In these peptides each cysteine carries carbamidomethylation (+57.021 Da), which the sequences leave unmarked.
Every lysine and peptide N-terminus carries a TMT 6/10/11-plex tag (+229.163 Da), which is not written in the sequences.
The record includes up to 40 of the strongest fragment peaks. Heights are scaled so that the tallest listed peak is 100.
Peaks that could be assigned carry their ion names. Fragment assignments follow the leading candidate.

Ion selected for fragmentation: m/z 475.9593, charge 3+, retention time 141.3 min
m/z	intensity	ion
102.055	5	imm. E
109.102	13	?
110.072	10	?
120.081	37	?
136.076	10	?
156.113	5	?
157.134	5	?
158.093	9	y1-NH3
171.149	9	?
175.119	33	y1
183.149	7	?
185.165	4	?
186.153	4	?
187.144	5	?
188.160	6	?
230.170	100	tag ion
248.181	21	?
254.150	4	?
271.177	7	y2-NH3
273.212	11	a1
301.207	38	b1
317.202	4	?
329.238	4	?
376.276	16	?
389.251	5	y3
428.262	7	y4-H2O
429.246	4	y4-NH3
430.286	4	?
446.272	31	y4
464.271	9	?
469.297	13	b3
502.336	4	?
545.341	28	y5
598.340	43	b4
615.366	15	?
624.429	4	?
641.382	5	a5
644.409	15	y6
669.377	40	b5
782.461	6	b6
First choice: APAEAIVVGTIR
Posterior probability: 99%
Modified residues: only the fixed ones
Formula: C61[13C]4H113N16[15N]O18
Theoretical neutral mass: 1424.8554 Da
Mass error: +0.5 ppm
Matched intensity: 66%
Bonds covered: 9 of 11
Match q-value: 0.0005
Measured neutral mass: 1424.856 Da

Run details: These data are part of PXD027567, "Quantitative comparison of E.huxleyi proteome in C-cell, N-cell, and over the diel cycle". Sampled organism(s): Emiliania huxleyi. Protease used: trypsin. For these measurements the instrument was Q Exactive HF and fragmentation was done by HCD.